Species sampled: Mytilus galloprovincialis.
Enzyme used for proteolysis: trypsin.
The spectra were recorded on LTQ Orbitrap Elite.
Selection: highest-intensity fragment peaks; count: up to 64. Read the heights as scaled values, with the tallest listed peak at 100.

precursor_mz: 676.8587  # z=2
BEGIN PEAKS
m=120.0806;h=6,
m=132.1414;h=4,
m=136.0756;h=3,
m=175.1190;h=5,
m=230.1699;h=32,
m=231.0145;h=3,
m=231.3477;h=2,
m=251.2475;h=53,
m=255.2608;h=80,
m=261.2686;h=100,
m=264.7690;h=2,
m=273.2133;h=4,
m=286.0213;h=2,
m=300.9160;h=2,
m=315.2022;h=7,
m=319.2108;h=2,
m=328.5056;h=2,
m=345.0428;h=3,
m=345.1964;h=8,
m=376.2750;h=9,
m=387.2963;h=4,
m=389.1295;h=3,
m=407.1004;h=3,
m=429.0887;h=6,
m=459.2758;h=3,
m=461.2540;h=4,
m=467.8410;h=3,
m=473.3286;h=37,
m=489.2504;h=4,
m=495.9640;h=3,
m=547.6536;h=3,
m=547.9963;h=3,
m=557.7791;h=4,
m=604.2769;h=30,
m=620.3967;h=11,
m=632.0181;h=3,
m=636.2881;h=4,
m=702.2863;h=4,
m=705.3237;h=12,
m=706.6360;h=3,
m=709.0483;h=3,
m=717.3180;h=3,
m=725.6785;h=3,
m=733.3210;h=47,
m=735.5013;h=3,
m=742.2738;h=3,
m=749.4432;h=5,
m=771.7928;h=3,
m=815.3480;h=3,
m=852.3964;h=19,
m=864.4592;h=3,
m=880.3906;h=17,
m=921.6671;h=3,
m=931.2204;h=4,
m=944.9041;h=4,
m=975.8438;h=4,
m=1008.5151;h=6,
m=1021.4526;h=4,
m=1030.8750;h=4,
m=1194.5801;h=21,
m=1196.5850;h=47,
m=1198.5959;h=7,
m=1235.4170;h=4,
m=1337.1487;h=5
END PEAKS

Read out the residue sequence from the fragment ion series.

The uncharged mass of the precursor at m/z 676.8587 (2+) is 1351.703 Da.

y series read C-terminus first; origin at water plus a proton (19.018):
y1 376.2750: +357.2572 = K(+229.16)
y2 473.3286: +97.0536 = P
y3 620.3967: +147.0681 = F
y4 749.4432: +129.0465 = E
y5 864.4592: +115.0160 = D
y7 1008.5151: +144.0559 = possibly G + S
From the end of the y ladder to the whole peptide (MH+): 344.20 = D with the terminal +229.16

b-ion ladder, read starting at the N-terminus, from a single proton (1.007):
b1 345.1964: +344.1891 = D with the terminal +229.16
b3 489.2504: +144.0540 = possibly G + S
b4 604.2769: +115.0265 = D
b5 733.3210: +129.0441 = E
b6 880.3906: +147.0696 = F
Beyond the last b ion, up to the whole peptide (MH+, less water): 454.31 = possibly K(+229.16) + P

From these steps alone: (+229.16)-D{144.0540}DEFPK(+229.16).

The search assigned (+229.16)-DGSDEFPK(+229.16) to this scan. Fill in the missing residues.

Gap 144.0540 -> GS (144.053)
The peptide's calculated mass is 1351.703 Da.

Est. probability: 0.99
Labelled peaks:
immonium F 120.08
cleaved tag 230.17
b1 345.20
y1 376.28
int GSDE 389.13
a3 461.25
y2 473.33
b3 489.25
b4 604.28
y3 620.40
a5 705.32
b5 733.32
y4 749.44
a6 852.40
y5 864.46
b6 880.39
y7 1008.52